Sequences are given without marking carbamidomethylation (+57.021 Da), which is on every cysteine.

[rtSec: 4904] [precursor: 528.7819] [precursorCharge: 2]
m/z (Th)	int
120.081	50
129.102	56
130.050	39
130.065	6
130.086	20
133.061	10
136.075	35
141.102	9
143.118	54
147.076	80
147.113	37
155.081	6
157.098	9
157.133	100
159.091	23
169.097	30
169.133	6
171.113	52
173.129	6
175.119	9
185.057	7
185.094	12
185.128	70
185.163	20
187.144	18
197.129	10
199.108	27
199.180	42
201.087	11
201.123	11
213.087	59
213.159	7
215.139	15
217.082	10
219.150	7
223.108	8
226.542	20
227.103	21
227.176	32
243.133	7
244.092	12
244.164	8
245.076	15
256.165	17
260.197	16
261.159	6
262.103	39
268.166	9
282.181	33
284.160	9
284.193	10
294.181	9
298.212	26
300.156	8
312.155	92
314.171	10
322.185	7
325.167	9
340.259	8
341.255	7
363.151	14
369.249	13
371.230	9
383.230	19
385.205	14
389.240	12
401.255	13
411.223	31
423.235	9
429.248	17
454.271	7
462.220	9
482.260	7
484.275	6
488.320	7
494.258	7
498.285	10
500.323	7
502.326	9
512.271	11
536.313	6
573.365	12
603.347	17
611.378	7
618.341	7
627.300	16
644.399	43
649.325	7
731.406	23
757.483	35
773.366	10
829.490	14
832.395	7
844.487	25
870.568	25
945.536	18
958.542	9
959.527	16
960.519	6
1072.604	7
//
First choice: GIIPDVVTDQ
Confidence in the match: 0.99
Could also be: none close
Precursor error: -0.6 ppm; From protein: Urocanate hydratase (hutU, H9UEG2); Protein positions: 248-257; Protein's organism: Fervidobacterium pennivorans; Measured neutral mass: 1055.549 Da; Termini: one end was not made by the enzyme
Interpreted peaks:
y_1: 147.08
y_2: 262.10
y_3: 363.15
y_4: 462.22
y_7: 773.37
b_2: 171.11
b_3: 284.19
y_1-17: 130.05
y_2-18: 244.09
y_2-17: 245.08
a_2: 143.12

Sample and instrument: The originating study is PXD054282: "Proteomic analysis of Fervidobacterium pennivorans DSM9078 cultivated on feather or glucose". The sample was obtained from Fervidobacterium pennivorans DSM 9078. Sample conditions: strain: DSM 9078; genome: CP003260. The digesting enzyme was trypsin. Measured on Orbitrap Exploris 480.